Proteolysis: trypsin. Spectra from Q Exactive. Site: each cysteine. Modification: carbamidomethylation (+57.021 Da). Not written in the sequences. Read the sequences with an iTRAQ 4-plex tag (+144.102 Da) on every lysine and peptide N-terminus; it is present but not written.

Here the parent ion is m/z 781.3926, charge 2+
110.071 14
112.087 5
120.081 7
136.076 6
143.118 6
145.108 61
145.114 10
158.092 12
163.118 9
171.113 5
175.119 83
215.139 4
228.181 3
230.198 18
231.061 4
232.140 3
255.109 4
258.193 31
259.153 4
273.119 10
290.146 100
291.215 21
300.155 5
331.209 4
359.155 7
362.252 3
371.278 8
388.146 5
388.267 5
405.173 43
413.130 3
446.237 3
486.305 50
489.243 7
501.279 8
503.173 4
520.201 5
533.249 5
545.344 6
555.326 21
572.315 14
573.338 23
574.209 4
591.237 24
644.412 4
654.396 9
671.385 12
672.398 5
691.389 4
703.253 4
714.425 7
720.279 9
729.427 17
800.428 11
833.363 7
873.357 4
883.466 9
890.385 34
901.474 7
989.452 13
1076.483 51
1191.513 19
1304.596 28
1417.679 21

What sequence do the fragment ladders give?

Precursor m/z 781.3926 at 2+ works out to 1560.771 Da neutral mass.

For the y series, read from the C-terminus and start from water plus a proton (19.018):
y1 175.119: +156.101 = R
y2 290.146: +115.027 = D
y3 405.173: +115.027 = D
y4 520.201: +115.028 = D
y5 591.237: +71.036 = A
y6 720.279: +129.042 = E
y7 833.363: +113.084 = L/I
y8 890.385: +57.022 = G
y9 989.452: +99.067 = V
y10 1076.483: +87.031 = S
y11 1191.513: +115.030 = D
y12 1304.596: +113.083 = L/I
Subtracting the last y ion from MH+: 257.18 = L/I with the terminal +144.10

b ions: N-terminus first, starting mass one proton (1.007):
b1 258.193: +257.186 = L/I with the terminal +144.10
b2 371.278: +113.085 = L/I
b3 486.305: +115.027 = D
b4 573.338: +87.033 = S
b? 729.427: +156.089 = a gap that could be R, or G + V

The matching peptide is ILDSVGIEADDDR; 1560.775 Da is its calculated mass. Note that the steps do not separate L from I.

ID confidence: 99%
Assigned peaks:
- y1, 175.119
- y2, 290.146
- y3, 405.173
- y4, 520.201
- y5, 591.237
- y6, 720.279
- y7, 833.363
- y8, 890.385
- y9, 989.452
- y10, 1076.483
- y11, 1191.513
- y12, 1304.596
- b1, 258.193
- b2, 371.278
- b3, 486.305
- b4, 573.338
- b6, 729.427
- y1-NH3, 158.092
- y2-NH3, 273.119
- y3-NH3, 388.146
- y4-NH3, 503.173
- y5-NH3, 574.209
- y6-NH3, 703.253
- y8-NH3, 873.357
- b4-H2O, 555.326
- b5-H2O, 654.396
- a1, 230.198
- a4, 545.344
- GI-CO internal, 143.118
- GI internal, 171.113
- DD internal, 231.061
- GIE internal, 300.155
- DSVG internal, 359.155
- immonium R-NH3, 112.087
- intact tag, 145.108